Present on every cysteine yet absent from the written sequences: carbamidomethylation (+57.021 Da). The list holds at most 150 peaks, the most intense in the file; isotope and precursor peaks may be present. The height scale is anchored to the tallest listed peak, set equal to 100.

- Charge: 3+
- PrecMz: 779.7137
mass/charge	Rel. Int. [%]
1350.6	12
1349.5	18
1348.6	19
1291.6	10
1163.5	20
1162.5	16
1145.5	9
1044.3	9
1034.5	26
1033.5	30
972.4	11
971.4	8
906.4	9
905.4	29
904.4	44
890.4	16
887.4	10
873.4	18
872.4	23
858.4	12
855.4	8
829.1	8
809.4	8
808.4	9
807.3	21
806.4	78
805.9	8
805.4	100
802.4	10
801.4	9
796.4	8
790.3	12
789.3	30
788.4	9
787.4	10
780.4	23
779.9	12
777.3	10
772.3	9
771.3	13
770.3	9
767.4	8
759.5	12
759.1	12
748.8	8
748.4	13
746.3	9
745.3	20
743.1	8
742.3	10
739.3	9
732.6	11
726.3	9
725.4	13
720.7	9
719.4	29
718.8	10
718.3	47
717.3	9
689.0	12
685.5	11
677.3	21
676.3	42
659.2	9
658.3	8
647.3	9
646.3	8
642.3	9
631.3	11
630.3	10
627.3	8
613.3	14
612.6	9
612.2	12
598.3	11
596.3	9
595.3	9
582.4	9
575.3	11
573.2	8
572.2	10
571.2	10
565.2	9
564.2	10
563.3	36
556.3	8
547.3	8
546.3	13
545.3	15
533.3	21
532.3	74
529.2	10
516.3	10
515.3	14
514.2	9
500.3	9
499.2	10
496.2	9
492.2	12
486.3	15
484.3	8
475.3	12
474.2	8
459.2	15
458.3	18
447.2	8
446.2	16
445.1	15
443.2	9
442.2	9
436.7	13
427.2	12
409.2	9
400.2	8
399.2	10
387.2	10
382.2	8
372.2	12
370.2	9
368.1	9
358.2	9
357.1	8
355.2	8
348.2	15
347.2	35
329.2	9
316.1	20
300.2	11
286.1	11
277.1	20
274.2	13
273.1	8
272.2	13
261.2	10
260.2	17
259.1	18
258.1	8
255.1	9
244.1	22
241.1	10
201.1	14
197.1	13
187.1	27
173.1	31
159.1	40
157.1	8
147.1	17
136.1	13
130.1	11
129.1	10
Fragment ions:
147.1	y1+
159.1	imm. W
277.1	b2+
329.2	y3-H2O+
347.2	y3+
458.3	y4-NH3+
475.3	y4+
492.2	b4+
514.2	y5-H2O+
532.3	y5+
533.3	y5+ iso1
563.3	b5+
564.2	b5+ iso1
646.3	y11++
658.3	b6-H2O+
659.2	b6-NH3+
676.3	b6+
677.3	b6+ iso1
717.3	b13++
718.3	y6+
771.3	b7-H2O+
787.4	y7-H2O+
789.3	b7+
790.3	b7+ iso1
805.4	y7+
872.4	b8-H2O+
890.4	b8+
904.4	y8+
905.4	y8+ iso1
971.4	b9-H2O+
972.4	b9-NH3+
1033.5	y9+
1162.5	y10+
1291.6	y11+
1348.6	y12+
1349.5	y12+ iso1
Candidates, best first: {"M[+15.9949]ESQALLTVGEEEVSWGQSLK": 0.99}
Formula: C100H161N25O37S
Calculated mass: 2336.1206 Da
Backbone bonds with an ion: 17 of 20

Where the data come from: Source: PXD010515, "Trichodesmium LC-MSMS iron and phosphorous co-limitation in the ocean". The sample derives from Trichodesmium erythraeum IMS101. Sample conditions: strain: IMS101. Cleavage enzyme: trypsin. The instrument in this experiment was Orbitrap Fusion. Low-resolution MS/MS; allow 0.5 m/z on fragment masses.